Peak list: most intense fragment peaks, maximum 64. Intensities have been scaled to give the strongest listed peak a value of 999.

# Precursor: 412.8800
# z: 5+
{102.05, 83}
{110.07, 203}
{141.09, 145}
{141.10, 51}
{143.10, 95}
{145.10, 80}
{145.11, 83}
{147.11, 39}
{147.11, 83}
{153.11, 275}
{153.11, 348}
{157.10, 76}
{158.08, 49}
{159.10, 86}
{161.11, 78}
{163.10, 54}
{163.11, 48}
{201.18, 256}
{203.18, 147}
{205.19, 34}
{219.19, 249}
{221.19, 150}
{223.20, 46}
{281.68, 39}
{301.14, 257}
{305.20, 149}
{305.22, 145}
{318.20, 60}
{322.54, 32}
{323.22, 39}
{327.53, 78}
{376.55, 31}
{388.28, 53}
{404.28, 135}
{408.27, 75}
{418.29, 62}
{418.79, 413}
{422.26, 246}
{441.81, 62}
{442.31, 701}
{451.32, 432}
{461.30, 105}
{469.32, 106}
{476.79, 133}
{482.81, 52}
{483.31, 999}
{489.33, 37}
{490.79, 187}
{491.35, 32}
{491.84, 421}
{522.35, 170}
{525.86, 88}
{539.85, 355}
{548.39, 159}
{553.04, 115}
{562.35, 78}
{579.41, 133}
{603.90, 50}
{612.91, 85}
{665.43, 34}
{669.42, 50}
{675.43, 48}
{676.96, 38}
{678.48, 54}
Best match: [iTRAQ8plex]-VK[iTRAQ8plex]ELVK[iTRAQ8plex]K[iTRAQ8plex], very high
Modifications: an iTRAQ 8-plex tag on the N-terminus, an iTRAQ 8-plex tag on K2, an iTRAQ 8-plex tag on K6 and an iTRAQ 8-plex tag on K7 | Molecular formula: C67[13C]28H170N22[15N]4O22 | Calculated monoisotopic mass: 2059.3804 Da | Precursor error: -8.1 ppm | Share of listed intensity explained: 45% | Backbone bonds with an ion: 6 of 6 | Precursor neutral mass: 2059.364 Da
Marked peaks:
ion	m/z
b3++	483.31
y2++	442.31
y1	451.32
y3++	491.84
b2++	418.79
b4++	539.85
y4++	548.39
whole tag	305.22
b1	404.28
y6+++	553.04
y5++	612.91
E immonium	102.05
int(K[iTRAQ8plex]E)	562.35
y5-H2O++	603.90
int(K[iTRAQ8plex]EL)	675.43

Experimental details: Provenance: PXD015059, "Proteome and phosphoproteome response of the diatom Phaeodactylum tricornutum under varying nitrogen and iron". This one is from Phaeodactylum tricornutum. Recorded for this sample: material: cells; fraction: fraction 2. Acquisition instrument: LTQ Orbitrap Velos.